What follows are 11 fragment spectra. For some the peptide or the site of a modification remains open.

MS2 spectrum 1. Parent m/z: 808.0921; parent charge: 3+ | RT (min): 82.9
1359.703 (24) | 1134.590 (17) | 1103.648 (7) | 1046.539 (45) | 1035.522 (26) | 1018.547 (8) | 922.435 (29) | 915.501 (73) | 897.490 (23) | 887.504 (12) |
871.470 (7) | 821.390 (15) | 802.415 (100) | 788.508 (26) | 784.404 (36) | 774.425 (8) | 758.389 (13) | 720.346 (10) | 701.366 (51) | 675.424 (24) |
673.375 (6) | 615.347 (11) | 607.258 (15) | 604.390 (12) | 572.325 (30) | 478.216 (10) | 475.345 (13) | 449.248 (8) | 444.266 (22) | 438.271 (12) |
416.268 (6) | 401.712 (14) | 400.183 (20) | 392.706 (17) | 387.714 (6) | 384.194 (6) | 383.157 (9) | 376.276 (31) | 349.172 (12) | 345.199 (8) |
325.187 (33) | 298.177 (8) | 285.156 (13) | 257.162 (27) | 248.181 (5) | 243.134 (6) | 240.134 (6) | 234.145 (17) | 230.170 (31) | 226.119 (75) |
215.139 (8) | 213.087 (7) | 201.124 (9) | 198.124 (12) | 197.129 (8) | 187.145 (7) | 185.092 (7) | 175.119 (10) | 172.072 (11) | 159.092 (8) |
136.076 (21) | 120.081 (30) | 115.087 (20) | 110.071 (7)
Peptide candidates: not identified

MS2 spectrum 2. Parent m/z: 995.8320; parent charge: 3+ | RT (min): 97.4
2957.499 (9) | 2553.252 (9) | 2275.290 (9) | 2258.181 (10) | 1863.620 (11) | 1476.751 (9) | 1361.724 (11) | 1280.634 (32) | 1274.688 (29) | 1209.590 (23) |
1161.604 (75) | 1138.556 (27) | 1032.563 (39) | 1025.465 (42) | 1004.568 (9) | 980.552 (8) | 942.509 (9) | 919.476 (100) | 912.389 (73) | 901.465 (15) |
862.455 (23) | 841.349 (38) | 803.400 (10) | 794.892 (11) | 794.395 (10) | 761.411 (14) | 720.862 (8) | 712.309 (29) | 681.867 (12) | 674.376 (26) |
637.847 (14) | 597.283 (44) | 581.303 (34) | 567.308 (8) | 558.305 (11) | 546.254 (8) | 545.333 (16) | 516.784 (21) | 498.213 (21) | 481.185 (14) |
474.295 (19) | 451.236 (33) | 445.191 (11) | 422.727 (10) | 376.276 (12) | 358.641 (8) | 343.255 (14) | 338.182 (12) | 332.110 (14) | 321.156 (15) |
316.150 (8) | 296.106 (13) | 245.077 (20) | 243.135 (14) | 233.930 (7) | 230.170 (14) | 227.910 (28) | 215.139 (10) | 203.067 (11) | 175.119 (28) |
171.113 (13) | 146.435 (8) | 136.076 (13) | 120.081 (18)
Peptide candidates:
1) [+229.1629]-LMAESTGLELSDEVAALLAEDVC[+57.0215]YR as its M+1 isotope [0.99]
Chemical formula: C125[13C]4H211N30[15N]O45S2
Backbone bonds with an ion: 23 of 24
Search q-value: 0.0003
Peak assignments: 175.119 (y1) | 338.182 (y2) | 498.213 (y3) | 597.283 (y4) | 712.309 (y5) | 841.349 (y6) | 912.389 (y7) | 1025.465 (y8) | 1138.556 (y9) | 1209.590 (y10) | 1280.634 (y11) | 343.255 (b1) | 474.295 (b2) | 545.333 (b3) | 674.376 (b4) | 761.411 (b5) | 862.455 (b6) | 919.476 (b7) | 1032.563 (b8) | 1161.604 (b9) | 1274.688 (b10) | 1361.724 (b11) | 1476.751 (b12) | 321.156 (y2-NH3) | 481.185 (y3-NH3) | 901.465 (b7-H2O) | 1004.568 (a8) | 171.113 (int GL) | 203.067 (int SD) | 215.139 (int LE-CO) | 243.135 (int LE) | 245.077 (int DE) | 316.150 (int LSD) | 332.110 (int SDE) | 445.191 (int ELSD) | 136.076 (Y immonium) | 230.170 (tag ion)

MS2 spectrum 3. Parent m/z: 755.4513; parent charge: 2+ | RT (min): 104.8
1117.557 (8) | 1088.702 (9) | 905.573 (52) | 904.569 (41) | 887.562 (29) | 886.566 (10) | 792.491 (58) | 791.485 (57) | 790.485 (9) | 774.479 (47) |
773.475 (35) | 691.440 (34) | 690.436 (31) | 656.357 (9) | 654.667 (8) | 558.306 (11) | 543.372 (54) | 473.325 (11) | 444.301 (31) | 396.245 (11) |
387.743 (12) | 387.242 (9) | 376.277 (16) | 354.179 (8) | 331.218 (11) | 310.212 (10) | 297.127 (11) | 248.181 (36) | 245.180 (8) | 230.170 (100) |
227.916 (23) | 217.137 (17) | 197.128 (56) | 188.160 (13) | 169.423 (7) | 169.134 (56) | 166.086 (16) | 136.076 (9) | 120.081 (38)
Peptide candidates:
1) [+229.1629]-TLVFTLPVIMF [0.99]
Chemical formula: C72[13C]4H121N12[15N]O16S
Backbone bonds with an ion: 8 of 10
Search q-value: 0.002
Cleavage: one end was not made by the enzyme
Peak assignments: 166.086 (y1) | 297.127 (y2) | 331.218 (b1) | 444.301 (b2) | 543.372 (b3) | 690.436 (b4) | 791.485 (b5) | 904.569 (b6) | 773.475 (b5-H2O) | 886.566 (b6-H2O) | 310.212 (int LPV) | 120.081 (F immonium) | 230.170 (tag ion) | 792.491 (b5 iso1)

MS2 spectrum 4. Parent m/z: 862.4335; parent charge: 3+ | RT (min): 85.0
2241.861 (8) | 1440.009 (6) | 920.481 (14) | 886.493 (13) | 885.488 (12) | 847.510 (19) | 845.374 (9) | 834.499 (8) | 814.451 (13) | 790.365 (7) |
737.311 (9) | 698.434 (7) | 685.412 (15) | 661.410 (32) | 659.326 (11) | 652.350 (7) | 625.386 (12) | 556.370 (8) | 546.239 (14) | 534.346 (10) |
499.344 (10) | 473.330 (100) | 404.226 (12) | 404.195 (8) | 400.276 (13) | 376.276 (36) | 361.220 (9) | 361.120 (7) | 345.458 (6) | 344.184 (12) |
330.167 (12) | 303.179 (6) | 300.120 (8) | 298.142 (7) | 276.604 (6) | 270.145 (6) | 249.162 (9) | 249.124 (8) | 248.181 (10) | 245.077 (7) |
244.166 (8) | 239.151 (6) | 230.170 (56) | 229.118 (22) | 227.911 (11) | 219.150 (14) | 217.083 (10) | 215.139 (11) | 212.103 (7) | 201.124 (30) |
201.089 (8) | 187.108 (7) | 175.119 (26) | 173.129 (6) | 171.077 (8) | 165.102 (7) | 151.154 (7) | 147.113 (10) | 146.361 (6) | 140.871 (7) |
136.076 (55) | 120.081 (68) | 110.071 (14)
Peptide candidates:
1) DLTDTLMDNMSSLTSLSVSTPK[+229.1629] [0.90]
Chemical formula: C105[13C]4H186N25[15N]O41S2
Backbone bonds with an ion: 9 of 21
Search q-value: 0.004
Peak assignments: 376.276 (y1) | 473.330 (y2) | 661.410 (y4) | 847.510 (y6) | 229.118 (b2) | 330.167 (b3) | 546.239 (b5) | 659.326 (b6) | 790.365 (b7) | 556.370 (y3-H2O) | 201.124 (a2) | 361.120 (int MDN) | 230.170 (tag ion)

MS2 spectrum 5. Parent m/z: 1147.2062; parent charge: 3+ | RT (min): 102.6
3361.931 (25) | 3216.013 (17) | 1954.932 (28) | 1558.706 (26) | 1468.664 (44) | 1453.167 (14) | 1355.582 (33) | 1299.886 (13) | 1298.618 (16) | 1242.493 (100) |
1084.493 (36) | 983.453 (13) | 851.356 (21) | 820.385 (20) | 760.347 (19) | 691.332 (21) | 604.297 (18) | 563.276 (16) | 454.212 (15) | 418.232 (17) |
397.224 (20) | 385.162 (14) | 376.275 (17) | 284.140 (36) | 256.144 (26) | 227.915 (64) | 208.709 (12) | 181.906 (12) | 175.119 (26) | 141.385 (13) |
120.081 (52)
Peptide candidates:
1) [+229.1629]-GMGESC[+57.0215]FEDLLPW[+15.9949]LMETLTYEQSSVDR as its M+1 isotope [0.70]
2) [+229.1629]-GMGESC[+57.0215]FEDLLPWLM[+15.9949]ETLTYEQSSVDR as its M+1 isotope [0.15]
The site of the modification is ambiguous.
Peak assignments (top candidate): 175.119 (y1) | 563.276 (y5) | 820.385 (y7) | 983.453 (y8) | 1084.493 (y9) | 1298.618 (y11) | 1558.706 (y13) | 418.232 (b2) | 604.297 (b4) | 691.332 (b5) | 851.356 (b6) | 1242.493 (b9) | 1355.582 (b10) | 1468.664 (b11) | 120.081 (F immonium)

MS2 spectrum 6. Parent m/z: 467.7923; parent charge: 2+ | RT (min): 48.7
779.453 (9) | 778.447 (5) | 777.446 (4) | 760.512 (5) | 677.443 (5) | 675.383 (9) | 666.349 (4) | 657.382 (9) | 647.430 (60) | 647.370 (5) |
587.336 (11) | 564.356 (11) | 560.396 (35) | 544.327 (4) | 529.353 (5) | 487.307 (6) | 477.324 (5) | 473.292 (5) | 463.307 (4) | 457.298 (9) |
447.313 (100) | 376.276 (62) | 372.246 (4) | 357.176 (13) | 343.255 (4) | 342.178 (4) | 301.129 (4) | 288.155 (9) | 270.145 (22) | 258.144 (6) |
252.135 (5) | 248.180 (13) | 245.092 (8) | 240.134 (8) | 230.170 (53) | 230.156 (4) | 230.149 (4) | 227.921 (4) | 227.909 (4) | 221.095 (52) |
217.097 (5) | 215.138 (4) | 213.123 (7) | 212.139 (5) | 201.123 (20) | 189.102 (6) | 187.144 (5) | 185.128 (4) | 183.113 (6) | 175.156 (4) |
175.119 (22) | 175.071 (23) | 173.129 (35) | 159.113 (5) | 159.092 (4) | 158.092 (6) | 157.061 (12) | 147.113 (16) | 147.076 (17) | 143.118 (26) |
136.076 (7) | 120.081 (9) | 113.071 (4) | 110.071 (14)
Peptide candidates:
1) SSLSLAK[+229.1629] [0.98]
Chemical formula: C38[13C]4H76N9[15N]O13
Backbone bonds with an ion: 5 of 6
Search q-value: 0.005
Peak assignments: 376.276 (y1) | 447.313 (y2) | 560.396 (y3) | 647.430 (y4) | 760.512 (y5) | 175.071 (b2) | 288.155 (b3) | 372.246 (y5-NH3 2+) | 157.061 (b2-H2O) | 270.145 (b3-H2O) | 357.176 (b4-H2O) | 147.076 (a2) | 173.129 (int SL-CO) | 183.113 (int SL-H2O) | 185.128 (int LA) | 201.123 (int SL) | 230.170 (tag ion)

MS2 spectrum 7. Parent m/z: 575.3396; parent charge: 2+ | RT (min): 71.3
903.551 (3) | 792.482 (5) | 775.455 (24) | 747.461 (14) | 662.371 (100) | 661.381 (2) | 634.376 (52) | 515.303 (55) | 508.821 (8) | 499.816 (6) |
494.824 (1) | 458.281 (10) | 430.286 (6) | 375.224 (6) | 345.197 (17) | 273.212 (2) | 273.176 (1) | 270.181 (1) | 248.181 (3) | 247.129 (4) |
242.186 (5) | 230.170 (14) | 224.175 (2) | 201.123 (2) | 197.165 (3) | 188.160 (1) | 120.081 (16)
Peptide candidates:
1) DIGFIK[+229.1629]LD [0.35]
Peak assignments: 247.129 (y2) | 903.551 (b6) | 508.821 (b7 2+) | 499.816 (b7-H2O 2+) | 201.123 (a2) | 120.081 (F immonium) | 230.170 (tag ion)

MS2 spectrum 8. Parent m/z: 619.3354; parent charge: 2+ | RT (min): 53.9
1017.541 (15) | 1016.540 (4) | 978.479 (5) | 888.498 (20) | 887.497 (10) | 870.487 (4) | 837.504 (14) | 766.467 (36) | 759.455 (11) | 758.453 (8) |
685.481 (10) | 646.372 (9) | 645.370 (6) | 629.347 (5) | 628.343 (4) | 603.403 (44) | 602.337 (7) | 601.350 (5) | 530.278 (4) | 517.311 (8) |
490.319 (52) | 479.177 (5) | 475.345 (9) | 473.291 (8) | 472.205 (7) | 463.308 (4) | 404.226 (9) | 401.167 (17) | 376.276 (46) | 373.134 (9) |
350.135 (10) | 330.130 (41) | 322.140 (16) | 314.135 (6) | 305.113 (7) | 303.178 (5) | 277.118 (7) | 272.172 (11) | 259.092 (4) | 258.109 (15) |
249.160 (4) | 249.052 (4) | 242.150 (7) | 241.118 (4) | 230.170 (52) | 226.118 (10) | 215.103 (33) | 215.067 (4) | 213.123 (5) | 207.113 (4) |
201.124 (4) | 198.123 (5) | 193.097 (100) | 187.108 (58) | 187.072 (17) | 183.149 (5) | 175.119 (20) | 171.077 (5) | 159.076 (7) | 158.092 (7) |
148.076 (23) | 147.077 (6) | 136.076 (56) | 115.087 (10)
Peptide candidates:
1) DVDAAYLNK[+229.1629] [0.99]
Chemical formula: C52[13C]4H89N12[15N]O18
Backbone bonds with an ion: 7 of 8
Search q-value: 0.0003
Peak assignments: 376.276 (y1) | 490.319 (y2) | 603.403 (y3) | 766.467 (y4) | 837.504 (y5) | 215.103 (b2) | 330.130 (b3) | 401.167 (b4) | 472.205 (b5) | 473.291 (y2-NH3) | 187.108 (a2) | 159.076 (int DA-CO) | 187.072 (int DA) | 258.109 (int DAA) | 136.076 (Y immonium) | 230.170 (tag ion)

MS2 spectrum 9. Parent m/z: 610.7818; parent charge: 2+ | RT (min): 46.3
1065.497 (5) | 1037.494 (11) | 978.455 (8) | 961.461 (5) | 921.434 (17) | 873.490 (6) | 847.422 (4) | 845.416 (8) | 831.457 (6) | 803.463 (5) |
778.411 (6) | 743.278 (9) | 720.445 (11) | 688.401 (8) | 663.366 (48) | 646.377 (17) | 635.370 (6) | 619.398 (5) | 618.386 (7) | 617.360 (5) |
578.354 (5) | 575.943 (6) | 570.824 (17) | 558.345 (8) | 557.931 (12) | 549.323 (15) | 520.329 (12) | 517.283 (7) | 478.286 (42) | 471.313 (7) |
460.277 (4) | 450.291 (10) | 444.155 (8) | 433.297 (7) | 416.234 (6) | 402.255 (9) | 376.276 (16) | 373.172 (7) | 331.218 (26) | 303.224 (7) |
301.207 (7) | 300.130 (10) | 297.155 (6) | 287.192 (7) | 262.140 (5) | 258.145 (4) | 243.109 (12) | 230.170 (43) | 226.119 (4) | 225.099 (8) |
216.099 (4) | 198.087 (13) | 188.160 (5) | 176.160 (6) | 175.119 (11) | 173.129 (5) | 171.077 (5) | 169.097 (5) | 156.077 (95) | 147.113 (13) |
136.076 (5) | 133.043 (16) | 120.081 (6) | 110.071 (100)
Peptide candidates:
1) [+229.1629]-TFPAC[+57.0215]DGSH [0.99]
Chemical formula: C49[13C]4H78N13[15N]O17S
Backbone bonds with an ion: 6 of 8
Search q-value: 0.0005
Cleavage: one end was not made by the enzyme
Peak assignments: 156.077 (y1) | 243.109 (y2) | 300.130 (y3) | 743.278 (y7) | 331.218 (b1) | 478.286 (b2) | 646.377 (b4) | 921.434 (b6) | 978.455 (b7) | 1065.497 (b8) | 225.099 (y2-H2O) | 460.277 (b2-H2O) | 303.224 (a1) | 450.291 (a2) | 618.386 (a4) | 1037.494 (a8) | 169.097 (int PA) | 444.155 (int PAC[+57.0215]D) | 110.071 (H immonium) | 120.081 (F immonium) | 133.043 (C(cam) immonium) | 230.170 (tag ion)

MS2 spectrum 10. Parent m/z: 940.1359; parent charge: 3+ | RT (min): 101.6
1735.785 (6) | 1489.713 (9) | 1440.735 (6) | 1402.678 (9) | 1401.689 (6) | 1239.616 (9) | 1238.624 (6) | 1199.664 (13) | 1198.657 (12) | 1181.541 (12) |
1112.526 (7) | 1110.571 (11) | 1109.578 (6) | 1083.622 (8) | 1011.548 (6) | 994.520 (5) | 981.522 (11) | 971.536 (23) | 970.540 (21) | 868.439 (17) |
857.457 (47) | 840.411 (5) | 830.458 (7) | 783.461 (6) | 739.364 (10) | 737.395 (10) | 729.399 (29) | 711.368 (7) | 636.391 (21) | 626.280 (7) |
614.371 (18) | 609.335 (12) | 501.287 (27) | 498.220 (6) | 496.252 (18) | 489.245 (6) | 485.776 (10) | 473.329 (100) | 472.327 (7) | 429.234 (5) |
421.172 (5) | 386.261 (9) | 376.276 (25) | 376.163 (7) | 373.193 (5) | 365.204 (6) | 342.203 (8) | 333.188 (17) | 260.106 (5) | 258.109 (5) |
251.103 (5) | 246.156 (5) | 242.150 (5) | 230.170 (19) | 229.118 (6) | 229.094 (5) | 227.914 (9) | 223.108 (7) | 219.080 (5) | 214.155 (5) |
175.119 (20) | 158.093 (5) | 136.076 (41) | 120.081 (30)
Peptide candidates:
1) [+229.1629]-GVDLDQLLDMSYEQLMQLYSAR as its M+1 isotope [0.75]
2) [+229.1629]-GVDLDQLLDMSYEQ[+0.9840]LMQLYSAR [0.10]
The extra dalton could be deamidation or an isotope peak.
Peak assignments (top candidate): 175.119 (y1) | 246.156 (y2) | 333.188 (y3) | 496.252 (y4) | 609.335 (y5) | 737.395 (y6) | 868.439 (y7) | 981.522 (y8) | 1109.578 (y9) | 1238.624 (y10) | 1401.689 (y11) | 386.261 (b2) | 501.287 (b3) | 614.371 (b4) | 729.399 (b5) | 857.457 (b6) | 970.540 (b7) | 1083.622 (b8) | 1198.657 (b9) | 158.093 (y1-NH3) | 214.155 (int QL-CO) | 219.080 (int MS) | 223.108 (int SY-CO) | 229.118 (int DL) | 242.150 (int QL) | 251.103 (int SY) | 258.109 (int EQ) | 260.106 (int MQ) | 342.203 (int LLD) | 373.193 (int QLM) | 421.172 (int YEQ) | 136.076 (Y immonium) | 230.170 (tag ion) | 971.536 (b7 iso1) | 1199.664 (b9 iso1)

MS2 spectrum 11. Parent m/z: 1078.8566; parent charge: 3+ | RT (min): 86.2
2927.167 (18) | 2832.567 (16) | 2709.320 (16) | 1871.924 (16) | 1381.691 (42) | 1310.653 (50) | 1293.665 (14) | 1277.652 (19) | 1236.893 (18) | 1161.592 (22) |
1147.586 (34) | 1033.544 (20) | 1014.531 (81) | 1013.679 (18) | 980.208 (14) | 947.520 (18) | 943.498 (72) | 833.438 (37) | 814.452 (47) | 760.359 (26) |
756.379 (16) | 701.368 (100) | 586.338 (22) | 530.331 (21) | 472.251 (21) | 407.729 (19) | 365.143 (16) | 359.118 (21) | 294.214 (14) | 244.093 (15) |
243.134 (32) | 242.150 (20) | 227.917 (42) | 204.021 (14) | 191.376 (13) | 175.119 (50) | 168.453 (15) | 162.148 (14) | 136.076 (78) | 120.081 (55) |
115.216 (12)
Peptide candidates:
1) [+229.1629]-ENIDIEAFDN[+0.9840]EYGIAYNSLSSEILER [0.60]
2) [+229.1629]-ENIDIEAFDNEYGIAYNSLSSEILER as its M+1 isotope [0.30]
The extra dalton could be deamidation or an isotope peak.
Peak assignments (top candidate): 175.119 (y1) | 530.331 (y4) | 833.438 (y7) | 1033.544 (y9) | 1147.586 (y10) | 1310.653 (y11) | 1381.691 (y12) | 586.338 (b3) | 701.368 (b4) | 814.452 (b5) | 943.498 (b6) | 1014.531 (b7) | 1161.592 (b8) | 242.150 (int GIA) | 243.134 (int IE) | 365.143 (int YNS) | 120.081 (F immonium) | 136.076 (Y immonium)

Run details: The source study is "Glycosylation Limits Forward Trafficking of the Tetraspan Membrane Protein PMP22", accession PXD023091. The origin of the sample is Homo sapiens. The study asks how N-glycosylation and ER quality control factors limit plasma membrane trafficking of PMP22 and its Charcot-Marie-Tooth disease variants. Myc-tagged wild type, glycosylation-deficient N41Q and unstable L16P PMP22 were expressed in HEK293 cells and co-immunoprecipitated with anti-myc beads; interacting proteins were quantified by TMT 6-plex against mock (untagged) controls. Conditions of this sample: strain: HEK293; material: cell lysate; treatment: anti-myc co-immunoprecipitation (PMP22 bait); extract: anti-myc immunoprecipitate; method: TMT 6-plex, MudPIT LC-MS/MS. enzyme=trypsin. Fragmentation | HCD.